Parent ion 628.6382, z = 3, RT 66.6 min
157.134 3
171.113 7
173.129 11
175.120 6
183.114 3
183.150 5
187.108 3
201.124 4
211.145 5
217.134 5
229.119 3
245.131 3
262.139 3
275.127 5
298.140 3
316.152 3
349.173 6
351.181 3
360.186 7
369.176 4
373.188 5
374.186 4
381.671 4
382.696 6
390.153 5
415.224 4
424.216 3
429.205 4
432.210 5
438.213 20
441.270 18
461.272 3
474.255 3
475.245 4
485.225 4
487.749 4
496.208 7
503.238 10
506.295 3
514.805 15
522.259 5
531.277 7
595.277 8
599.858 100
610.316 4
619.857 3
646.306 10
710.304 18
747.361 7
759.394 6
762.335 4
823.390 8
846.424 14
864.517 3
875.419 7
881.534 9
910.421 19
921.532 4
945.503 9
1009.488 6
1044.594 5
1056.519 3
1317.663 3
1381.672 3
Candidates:
* LN(deam)HHPFQVSIDVM(ox)SDK (confidence 0.95)
Chemical formula: C82H126N22O27S
Calculated mass: 1882.8883 Da
Precursor mass error: +2.3 ppm
Matched intensity: 43%
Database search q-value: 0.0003
Precursor neutral mass: 1882.893 Da
Explained peaks: 262.139 = y2; 349.173 = y3; 496.208 = y4; 595.277 = y5; 298.140 = y5^2; 710.304 = y6; 823.390 = y7; 910.421 = y8; 1009.488 = y9; 1381.672 = y12; 229.119 = b2; 503.238 = b4; 747.361 = b6; 374.186 = b6^2; 875.419 = b7; 438.213 = b7^2; 487.749 = b8^2; 432.210 = y4-64; 531.277 = y5-64; 646.306 = y6-64; 759.394 = y7-64; 846.424 = y8-64; 485.225 = b4-18; 429.205 = b7-18^2; 522.259 = b9-18^2; 201.124 = a2; 475.245 = a4; 316.152 = internal SID; 373.188 = internal PFQ; 390.153 = internal N(deam)HH

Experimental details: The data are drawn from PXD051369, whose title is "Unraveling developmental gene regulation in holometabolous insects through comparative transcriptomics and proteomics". The material is from Bombyx mori. The sample: material: whole animal; time: pupa, day 3 post-pupation; stage: pupa. Peptides were generated by digestion with trypsin. Fragment spectra were generated by HCD and measured on Orbitrap Exploris 480.